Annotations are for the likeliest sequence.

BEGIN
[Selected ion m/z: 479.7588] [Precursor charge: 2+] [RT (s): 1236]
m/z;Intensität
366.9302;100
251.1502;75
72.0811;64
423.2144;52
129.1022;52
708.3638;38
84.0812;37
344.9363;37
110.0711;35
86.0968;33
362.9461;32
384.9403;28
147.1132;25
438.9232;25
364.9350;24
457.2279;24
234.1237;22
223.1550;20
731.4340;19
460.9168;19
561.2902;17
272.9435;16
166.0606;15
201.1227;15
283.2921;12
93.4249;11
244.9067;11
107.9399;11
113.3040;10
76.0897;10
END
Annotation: 147.1132 (y1), 561.2902 (y5), 708.3638 (y6), 423.2144 (y7^2), 251.1502 (b2), 129.1022 (y1-18), 223.1550 (a2), 84.0812 (imm. K-17), 86.0968 (imm. L/I), 110.0711 (imm. H)
Ranked matches:
  LHFANTQK | 0.99
Formula: C43H67N13O12; Error: -0.2 ppm; Intensity explained: 43%; Bond coverage: 4 of 7; Species: Bacillus atrophaeus; Stretches of unproven order: A4-Q7

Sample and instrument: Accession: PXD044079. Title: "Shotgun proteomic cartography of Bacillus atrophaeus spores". Sample origin: Bacillus atrophaeus ATCC 9372. Experimental condition: strain: ATCC 9372; material: spores; extract: SDS-PAGE single band, trypsin digest. The digest was prepared with trypsin. The instrument in this experiment was Q Exactive HF.